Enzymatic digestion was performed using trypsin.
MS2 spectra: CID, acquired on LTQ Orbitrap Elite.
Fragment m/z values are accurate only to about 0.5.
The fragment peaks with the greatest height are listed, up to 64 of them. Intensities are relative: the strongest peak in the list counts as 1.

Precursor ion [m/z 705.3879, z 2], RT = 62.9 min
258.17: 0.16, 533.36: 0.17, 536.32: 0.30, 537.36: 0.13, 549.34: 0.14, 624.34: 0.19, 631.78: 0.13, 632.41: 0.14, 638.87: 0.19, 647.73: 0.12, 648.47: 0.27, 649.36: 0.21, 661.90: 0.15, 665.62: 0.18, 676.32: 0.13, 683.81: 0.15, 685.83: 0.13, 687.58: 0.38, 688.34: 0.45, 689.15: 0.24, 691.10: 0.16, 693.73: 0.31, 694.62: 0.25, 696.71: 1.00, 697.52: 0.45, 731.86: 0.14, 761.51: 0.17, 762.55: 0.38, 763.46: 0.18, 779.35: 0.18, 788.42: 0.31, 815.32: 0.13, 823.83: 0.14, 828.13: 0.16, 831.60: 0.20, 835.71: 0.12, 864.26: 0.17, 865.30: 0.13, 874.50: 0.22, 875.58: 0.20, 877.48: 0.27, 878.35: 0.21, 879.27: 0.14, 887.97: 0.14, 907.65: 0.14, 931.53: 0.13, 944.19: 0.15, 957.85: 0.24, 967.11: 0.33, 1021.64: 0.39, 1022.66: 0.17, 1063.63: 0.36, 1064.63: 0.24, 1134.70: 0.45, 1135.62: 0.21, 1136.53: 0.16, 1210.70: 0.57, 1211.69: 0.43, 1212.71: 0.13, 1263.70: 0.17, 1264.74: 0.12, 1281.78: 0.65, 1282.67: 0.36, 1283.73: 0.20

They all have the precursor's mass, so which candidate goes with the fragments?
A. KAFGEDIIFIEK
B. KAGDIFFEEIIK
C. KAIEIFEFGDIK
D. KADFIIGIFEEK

A fits best. Looking at matched b and y ions, we get 15 for A, 6 for B, 6 for C and 8 for D.

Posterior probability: 99%
Fragment assignments: 258.17 y2-H2O | 533.36 b5 | 536.32 y4 | 537.36 y4 isotope | 648.47 b6 | 696.71 precursor-H2O 2+ | 761.51 b7 | 762.55 y6 | 763.46 y6 isotope | 874.50 b8 | 877.48 y7 | 1021.64 b9 | 1022.66 b9 isotope | 1063.63 y9 | 1064.63 y9 isotope | 1134.70 b10 | 1135.62 b10 isotope | 1210.70 y10 | 1211.69 y10 isotope | 1263.70 b11 | 1281.78 y11 | 1282.67 y11 isotope